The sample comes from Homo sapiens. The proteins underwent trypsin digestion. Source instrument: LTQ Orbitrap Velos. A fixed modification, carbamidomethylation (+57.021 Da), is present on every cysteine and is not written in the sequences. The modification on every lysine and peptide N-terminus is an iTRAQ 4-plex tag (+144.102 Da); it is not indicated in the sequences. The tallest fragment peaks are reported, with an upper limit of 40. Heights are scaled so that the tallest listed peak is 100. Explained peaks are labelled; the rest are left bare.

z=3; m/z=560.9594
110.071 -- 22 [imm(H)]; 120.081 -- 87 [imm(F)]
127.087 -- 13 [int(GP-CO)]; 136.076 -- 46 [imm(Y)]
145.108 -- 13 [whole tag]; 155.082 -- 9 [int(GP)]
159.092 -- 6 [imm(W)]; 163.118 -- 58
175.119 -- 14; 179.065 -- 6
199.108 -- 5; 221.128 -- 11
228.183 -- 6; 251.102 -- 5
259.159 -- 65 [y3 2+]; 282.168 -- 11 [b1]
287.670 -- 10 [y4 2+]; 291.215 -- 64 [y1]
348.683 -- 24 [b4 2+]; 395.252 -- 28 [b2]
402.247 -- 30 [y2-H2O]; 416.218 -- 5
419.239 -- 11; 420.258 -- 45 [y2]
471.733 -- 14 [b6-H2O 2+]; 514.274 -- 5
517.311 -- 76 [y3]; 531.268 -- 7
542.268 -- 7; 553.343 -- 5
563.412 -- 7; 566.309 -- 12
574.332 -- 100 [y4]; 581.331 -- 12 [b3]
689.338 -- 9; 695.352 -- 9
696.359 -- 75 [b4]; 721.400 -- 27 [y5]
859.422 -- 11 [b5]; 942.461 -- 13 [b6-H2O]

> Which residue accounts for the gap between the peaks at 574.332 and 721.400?
It works out to 147.068, which fits phenylalanine (F) (residue mass 147.068).

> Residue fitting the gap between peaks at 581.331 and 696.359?
Subtraction gives 115.028, which matches the residue mass of aspartate (D) (115.027).

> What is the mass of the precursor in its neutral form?
Take the m/z, subtract 1.00728, multiply what remains by 3, and you get 1679.856 Da.

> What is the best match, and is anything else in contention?
HLWDYTFGPEK (99%)